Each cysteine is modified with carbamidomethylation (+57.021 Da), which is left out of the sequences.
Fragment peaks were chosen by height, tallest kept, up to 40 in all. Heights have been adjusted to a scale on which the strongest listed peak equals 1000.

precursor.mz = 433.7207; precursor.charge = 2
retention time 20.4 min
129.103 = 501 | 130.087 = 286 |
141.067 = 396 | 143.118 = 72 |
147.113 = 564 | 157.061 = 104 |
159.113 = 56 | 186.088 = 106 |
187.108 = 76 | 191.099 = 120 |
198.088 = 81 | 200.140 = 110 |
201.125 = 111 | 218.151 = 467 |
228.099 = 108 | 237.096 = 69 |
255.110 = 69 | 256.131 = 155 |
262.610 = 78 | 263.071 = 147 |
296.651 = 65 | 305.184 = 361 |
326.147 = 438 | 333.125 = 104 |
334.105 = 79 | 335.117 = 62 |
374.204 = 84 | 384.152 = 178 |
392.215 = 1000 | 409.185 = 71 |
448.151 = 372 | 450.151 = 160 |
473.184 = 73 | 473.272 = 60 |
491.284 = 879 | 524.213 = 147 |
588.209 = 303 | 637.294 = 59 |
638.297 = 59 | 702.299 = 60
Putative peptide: M[Oxidation]DLVSSAK 0.99
Modified residues: oxidation on M1
Error: +6.1 ppm
Explained intensity: 57%
From protein: Succinyl-CoA:3-ketoacid coenzyme A transferase 1, mitochondrial (OXCT1, P55809)
Residues: 427-434
Measured neutral mass: 865.427 Da
Order taken from the database: M1-D2
Peak annotations:
392.22 → y4
491.28 → y5
147.11 → y1
129.10 → y1-H2O
218.15 → y2
305.18 → y3
130.09 → y1-NH3
263.07 → b2
201.13 → y2-NH3
200.14 → y2-H2O
374.20 → y4-H2O
187.11 → internal VS
473.27 → y5-H2O
159.11 → internal VS-CO

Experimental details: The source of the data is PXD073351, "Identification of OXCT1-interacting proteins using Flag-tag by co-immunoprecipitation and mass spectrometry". The sample derives from Homo sapiens. Conditions of this sample: strain: Huh7; material: cells; extract: Flag immunoprecipitate, in-gel trypsin digest. The proteins underwent trypsin digestion. How were the spectra acquired? On Q Exactive HF-X, using HCD.